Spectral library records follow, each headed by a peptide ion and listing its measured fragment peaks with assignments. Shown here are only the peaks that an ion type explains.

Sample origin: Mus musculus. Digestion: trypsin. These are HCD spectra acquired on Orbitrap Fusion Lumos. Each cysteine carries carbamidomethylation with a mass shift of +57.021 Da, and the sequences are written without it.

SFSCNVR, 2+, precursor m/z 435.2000
120.081 182 imm F
175.119 83 y1
207.112 856 a2
235.107 87 b2
248.070 37 internal SC
257.161 11 y2-NH3
274.187 20 y2
318.150 10 y5++
322.138 14 b3
362.113 29 internal SCN
371.202 22 y3-NH3
382.678 12 y6-H2O++
388.230 79 y3
531.232 17 y4-NH3
548.260 165 y4
617.283 20 y5-H2O
618.266 26 y5-NH3
635.292 999 y5
782.359 27 y6
Estimated probability: 99%